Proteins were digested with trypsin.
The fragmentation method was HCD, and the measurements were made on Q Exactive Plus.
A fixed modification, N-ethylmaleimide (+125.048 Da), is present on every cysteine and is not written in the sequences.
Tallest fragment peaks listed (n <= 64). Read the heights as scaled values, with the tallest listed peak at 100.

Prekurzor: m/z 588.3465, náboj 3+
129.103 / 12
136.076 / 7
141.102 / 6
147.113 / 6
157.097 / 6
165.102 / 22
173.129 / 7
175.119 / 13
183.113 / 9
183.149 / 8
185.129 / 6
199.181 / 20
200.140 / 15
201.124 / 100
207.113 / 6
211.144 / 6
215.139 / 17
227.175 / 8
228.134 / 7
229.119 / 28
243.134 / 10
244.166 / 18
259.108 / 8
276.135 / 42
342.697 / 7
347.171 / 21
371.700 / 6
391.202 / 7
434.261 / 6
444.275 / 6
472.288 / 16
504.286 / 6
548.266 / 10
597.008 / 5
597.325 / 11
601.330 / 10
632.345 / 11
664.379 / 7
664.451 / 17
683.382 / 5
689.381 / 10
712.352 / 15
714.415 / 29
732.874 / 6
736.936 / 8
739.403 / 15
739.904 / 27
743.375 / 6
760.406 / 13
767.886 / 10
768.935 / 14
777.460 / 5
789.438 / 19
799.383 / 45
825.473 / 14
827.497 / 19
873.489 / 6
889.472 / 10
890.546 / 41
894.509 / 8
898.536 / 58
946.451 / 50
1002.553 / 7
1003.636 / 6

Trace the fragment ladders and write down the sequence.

Precursor (3+) at m/z 588.3465: neutral mass 1762.018 Da.

y-ion ladder, read starting at the C-terminus, from H2O plus a proton (19.018):
y1 147.113: +128.095 = K
y2 244.166: +97.053 = P
y3 391.202: +147.036 = M(+15.99)
y4 504.286: +113.084 = L/I
y5 632.345: +128.059 = Q
y6 760.406: +128.061 = Q
y7 873.489: +113.083 = L/I
The whole peptide (MH+) lies 889.54 above the last y ion, matching an unassigned stretch

b ladder as read from the N-terminus, with a proton (1.007) as the base:
b2 227.175: +226.168 = tentatively L/I + L/I
b(n) 664.451: +437.276 = an unassigned stretch
b(n) 890.546: +226.095 = a gap consistent with E + P
b(n) 1003.636: +113.090 = L/I

That gives [226.168][437.276][226.095]LQQLM(ox)PK; these steps do not settle the rest. L is written for L/I.

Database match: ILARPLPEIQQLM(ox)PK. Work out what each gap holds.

The gap of 226.168 is IL, calculated 226.168.
The gap of 437.276 is ARPL, calculated 437.275.
The gap of 226.095 is PE, calculated 226.095.
The peptide's calculated mass is 1762.018 Da.

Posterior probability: 0.99
Peak labels: {"y1-H2O": 129.103, "y1": 147.113, "a2": 199.181, "b2": 227.175, "y2": 244.166, "y3": 391.202, "y4": 504.286, "y5": 632.345, "b6": 664.451, "y13-CH4SO^2": 736.936, "y6-NH3": 743.375, "y6": 760.406, "y13^2": 768.935, "y14^2": 825.473, "y7": 873.489, "b8": 890.546, "b9": 1003.636}
Likely co-fragmented peptide: FQAILEPLSR (2+, m/z 587.33): y1 175.119, b2 276.135, b3 347.171, y4 472.288, y5 601.330, y6 714.415, y7 827.497, y8 898.536